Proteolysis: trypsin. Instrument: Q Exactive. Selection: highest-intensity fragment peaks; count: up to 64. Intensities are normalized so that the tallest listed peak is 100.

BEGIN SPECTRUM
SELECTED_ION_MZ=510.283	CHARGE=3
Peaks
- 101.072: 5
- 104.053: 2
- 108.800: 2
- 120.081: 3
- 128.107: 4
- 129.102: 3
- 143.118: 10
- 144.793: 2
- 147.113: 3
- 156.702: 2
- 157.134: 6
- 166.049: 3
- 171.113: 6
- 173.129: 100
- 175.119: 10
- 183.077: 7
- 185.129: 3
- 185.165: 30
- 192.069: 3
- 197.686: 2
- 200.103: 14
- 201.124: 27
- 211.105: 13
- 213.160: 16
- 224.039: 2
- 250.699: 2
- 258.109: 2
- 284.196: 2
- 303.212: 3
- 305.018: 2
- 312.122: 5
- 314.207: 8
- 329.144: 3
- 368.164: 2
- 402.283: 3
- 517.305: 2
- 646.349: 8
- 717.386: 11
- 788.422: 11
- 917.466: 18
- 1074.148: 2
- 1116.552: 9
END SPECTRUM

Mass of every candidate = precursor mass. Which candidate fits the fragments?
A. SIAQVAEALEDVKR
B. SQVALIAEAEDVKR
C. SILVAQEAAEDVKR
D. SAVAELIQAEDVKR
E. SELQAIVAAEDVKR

Answer: C (SILVAQEAAEDVKR). The b and y ions that match come to 6 for A, 7 for B, 11 for C, 6 for D and 7 for E.

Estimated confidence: 99%
Labelled peaks: 101.072 [Imm-Q], 143.118 [internal VA-CO], 171.113 [internal VA], 173.129 [a2], 175.119 [y1], 185.165 [internal LV-CO], 200.103 [internal AQ], 201.124 [b2], 213.160 [internal LV], 258.109 [internal QE], 284.196 [internal LVA], 303.212 [y2], 314.207 [b3], 329.144 [internal AQE], 402.283 [y3], 517.305 [y4], 646.349 [y5], 717.386 [y6], 788.422 [y7], 917.466 [y8], 1116.552 [y10]